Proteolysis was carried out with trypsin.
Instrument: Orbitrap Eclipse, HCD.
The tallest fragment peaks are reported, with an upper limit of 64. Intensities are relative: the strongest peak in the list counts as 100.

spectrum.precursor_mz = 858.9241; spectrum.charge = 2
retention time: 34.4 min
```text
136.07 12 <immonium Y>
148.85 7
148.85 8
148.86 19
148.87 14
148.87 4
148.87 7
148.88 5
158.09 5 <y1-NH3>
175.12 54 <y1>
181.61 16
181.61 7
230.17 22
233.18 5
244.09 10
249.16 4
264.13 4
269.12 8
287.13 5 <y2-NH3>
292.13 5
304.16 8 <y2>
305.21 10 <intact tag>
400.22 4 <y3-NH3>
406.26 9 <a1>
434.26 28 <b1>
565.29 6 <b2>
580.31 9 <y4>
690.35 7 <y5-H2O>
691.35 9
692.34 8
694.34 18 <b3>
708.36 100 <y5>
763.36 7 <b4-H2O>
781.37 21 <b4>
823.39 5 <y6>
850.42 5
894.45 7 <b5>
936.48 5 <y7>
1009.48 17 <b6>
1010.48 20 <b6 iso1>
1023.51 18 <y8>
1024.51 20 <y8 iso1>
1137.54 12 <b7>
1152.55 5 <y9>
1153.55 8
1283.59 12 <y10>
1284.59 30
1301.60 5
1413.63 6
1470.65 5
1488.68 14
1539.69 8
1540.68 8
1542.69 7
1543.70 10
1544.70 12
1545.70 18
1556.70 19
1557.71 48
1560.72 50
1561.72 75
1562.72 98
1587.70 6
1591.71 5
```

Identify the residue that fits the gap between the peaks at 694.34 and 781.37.
The gap is 87.03, which matches serine (S), residue mass 87.03.

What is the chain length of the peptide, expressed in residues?
11 residues in total.

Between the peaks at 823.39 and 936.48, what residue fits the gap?
Observed 113.09, residue mass 113.08, matched to leucine or isoleucine (L/I).

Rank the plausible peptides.
(+304.21)-EMESIDQYIER
ID confidence: high